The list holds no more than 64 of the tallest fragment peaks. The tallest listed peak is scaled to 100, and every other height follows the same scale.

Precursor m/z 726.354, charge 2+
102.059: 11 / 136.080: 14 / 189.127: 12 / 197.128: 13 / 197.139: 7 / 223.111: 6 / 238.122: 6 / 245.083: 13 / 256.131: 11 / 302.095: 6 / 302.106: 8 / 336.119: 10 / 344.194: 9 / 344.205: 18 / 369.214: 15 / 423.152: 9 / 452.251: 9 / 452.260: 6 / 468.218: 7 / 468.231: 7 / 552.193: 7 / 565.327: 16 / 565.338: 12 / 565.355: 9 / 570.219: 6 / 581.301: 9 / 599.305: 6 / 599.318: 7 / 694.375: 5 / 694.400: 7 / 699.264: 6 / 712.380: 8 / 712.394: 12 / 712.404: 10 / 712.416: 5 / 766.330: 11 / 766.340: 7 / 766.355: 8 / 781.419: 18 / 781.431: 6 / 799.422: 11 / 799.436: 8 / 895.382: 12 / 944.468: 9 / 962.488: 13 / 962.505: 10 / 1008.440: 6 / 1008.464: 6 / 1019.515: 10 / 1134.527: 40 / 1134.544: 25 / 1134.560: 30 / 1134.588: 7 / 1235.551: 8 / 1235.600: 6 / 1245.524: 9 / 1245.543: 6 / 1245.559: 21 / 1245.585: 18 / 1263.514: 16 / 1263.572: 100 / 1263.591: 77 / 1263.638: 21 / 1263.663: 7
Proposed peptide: LPGTPVFSYGDEIG
Estimated probability: 99%
PTMs: none; Matched intensity: 32%; Protein's organism: Homo sapiens; Observed mass: 1450.693 Da; Order taken from the database: L1-T4, P5-V6, I13-G14
Peaks accounted for: 189.127: y2+; 256.131: int. PGT; 336.119: int. YGD; 369.214: b4+; 423.152: int. SYGD; 452.251: int. PGTPV; 565.338: b6+; 599.318: int. PGTPVF; 694.400: b7-H2O+; 712.404: b7+; 781.419: b8-H2O+; 799.436: b8+; 962.505: b9+; 1019.515: b10+; 1134.544: b11+; 1235.600: a12+; 1245.585: b12-H2O+; 1263.591: b12+

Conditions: The sample originates from Homo sapiens. No digest: the peptides were measured without adding a protease. Measurements were performed with TripleTOF 5600 as the instrument.